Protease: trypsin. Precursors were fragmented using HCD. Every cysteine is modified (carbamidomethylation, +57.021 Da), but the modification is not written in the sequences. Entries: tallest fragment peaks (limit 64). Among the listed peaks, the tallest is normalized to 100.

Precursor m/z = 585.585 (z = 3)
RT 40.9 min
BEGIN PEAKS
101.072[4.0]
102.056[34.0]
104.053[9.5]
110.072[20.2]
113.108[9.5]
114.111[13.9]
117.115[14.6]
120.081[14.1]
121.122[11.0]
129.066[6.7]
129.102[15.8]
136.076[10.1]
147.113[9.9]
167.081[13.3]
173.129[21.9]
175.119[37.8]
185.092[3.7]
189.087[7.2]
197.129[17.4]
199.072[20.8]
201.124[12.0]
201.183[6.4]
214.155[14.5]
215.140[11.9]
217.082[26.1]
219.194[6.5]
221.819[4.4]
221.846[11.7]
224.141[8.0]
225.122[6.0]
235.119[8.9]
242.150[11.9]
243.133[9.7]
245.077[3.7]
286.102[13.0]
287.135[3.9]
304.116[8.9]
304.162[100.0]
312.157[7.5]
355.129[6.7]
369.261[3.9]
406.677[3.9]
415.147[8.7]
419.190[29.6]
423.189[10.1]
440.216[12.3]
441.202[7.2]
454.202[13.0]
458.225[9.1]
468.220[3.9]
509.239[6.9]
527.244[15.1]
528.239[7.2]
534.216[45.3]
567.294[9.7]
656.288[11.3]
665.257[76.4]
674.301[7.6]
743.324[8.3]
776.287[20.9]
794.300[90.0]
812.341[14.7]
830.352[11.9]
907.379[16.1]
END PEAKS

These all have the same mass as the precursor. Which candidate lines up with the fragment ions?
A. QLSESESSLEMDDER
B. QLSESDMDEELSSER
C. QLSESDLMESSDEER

QLSESESSLEMDDER, labeled A. Matched b and y ions per candidate: 10 for A, 4 for B and 4 for C.

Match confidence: confident, 99%
Annotation:
  304.162 y2
  794.300 y6
  665.257 y5
  534.216 y4
  175.119 y1
  102.056 E immonium
  419.190 y3
  217.082 internal SE
  173.129 internal LS-CO
  776.287 y6-H2O
  199.072 internal SE-H2O
  907.379 y7
  527.244 b5-H2O
  214.155 a2
  286.102 internal SES-H2O
  440.216 b4-H2O
  201.124 internal LS
  830.352 b8-H2O
  215.140 internal LE-CO
  242.150 b2
  656.288 b6-H2O
  243.133 internal LE
  104.053 M immonium
  458.225 b4
  304.116 internal SES
  743.324 b7-H2O
  224.141 b2-H2O
  674.301 b6
  312.157 b3-NH3
  441.202 b4-NH3
  189.087 internal SE-CO
  225.122 b2-NH3
  101.072 a1
  287.135 y2-NH3
  245.077 internal DE